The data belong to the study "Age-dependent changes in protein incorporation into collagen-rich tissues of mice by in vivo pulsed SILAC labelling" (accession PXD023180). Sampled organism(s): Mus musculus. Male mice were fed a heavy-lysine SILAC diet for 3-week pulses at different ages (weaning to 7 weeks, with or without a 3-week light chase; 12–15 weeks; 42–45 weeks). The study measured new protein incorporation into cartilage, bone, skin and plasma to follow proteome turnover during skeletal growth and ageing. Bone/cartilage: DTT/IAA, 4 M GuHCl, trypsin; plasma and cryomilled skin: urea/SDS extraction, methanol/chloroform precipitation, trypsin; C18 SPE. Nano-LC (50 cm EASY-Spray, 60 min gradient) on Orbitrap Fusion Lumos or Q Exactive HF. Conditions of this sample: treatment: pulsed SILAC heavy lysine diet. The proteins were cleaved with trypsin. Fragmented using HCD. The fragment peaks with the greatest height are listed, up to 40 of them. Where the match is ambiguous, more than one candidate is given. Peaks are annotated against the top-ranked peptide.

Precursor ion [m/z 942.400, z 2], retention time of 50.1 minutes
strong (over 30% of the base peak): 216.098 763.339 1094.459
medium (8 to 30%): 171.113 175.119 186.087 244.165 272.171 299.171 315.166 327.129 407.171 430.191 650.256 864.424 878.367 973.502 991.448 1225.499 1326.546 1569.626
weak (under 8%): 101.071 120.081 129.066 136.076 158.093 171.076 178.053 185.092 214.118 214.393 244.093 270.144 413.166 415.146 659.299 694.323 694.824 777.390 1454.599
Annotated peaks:
  175.119 y1 +R
  407.171 y3 +CE
  650.256 y5 +NE
  763.339 y6 +I
  878.367 y7 +D
  991.448 y8 +L
  1094.459 y9 +C
  1225.499 y10 +M
  1326.546 y11 +T
  1454.599 y12 +Q
  1569.626 y13 +D
  216.098 b2 +TN
  315.166 b3 +V
  430.191 b4 +D
  659.299 b6 +QT
  158.093 y1-NH3
  413.166 b4-NH3
  214.118 int. NV
  244.093 int. DQ
  101.071 imm Q
Possible identities:
1) TNVDQTMCLDINECER, near certain
Modifications: none
Elemental formula: C73H122N22O30S3
Calculated monoisotopic mass: 1882.7859 Da
Explained intensity: 69%
Cleavages seen: 12 of 15